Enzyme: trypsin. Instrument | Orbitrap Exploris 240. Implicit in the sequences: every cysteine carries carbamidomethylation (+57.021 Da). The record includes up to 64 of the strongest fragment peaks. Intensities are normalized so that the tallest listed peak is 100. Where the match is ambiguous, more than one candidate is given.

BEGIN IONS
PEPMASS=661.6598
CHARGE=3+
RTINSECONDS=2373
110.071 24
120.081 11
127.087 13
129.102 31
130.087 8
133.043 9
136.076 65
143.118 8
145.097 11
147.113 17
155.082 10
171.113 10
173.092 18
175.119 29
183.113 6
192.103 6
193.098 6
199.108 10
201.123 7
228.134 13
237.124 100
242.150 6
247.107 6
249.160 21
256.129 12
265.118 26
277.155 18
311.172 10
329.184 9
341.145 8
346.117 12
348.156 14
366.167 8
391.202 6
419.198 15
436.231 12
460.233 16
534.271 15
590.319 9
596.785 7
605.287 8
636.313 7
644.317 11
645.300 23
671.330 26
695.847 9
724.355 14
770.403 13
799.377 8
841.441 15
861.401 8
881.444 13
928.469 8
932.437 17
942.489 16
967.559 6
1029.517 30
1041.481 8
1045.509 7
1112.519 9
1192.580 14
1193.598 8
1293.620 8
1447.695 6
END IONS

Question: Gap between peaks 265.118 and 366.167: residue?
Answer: The interval measures 101.049 and matches threonine (T), residue mass 101.048.

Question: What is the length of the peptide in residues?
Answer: It contains 18 residues.

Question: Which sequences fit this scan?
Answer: TYTAVGPTYSTAVHNCLK
Confidence: high

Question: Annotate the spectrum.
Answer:
mz,ion
237.124,a2
136.076,imm Y
129.102,y1-H2O
1029.517,y9
265.118,b2
671.330,y5
110.071,imm H
173.092,int(TA)
147.113,y1
942.489,y8
534.271,y4
419.198,b4-H2O
841.441,y7
348.156,b3-H2O
724.355,y13^2+
1192.580,y10
228.134,int(AVG)
770.403,y6
127.087,int(GP-CO)
256.129,int(GPT)
145.097,int(TA-CO)
199.108,int(PT)
155.082,int(GP)
171.113,int(AV)
133.043,imm C(cam)
329.184,int(TAVG)
695.847,y12^2+
143.118,int(AV-CO)
130.087,y1-NH3
1293.620,y11
366.167,b3
1041.481,b10
596.785,y10^2+
1447.695,y13
247.107,b2-H2O

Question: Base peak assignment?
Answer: The peak at m/z 237.124 is assigned to a2, which represents the first 2 residues (TY), charge 1+, minus CO.

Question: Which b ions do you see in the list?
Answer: b2, b3 and b10.

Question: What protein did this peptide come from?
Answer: Phosphodiesterase (PDE1B, A0A5F9CHZ1), residues 169 to 186.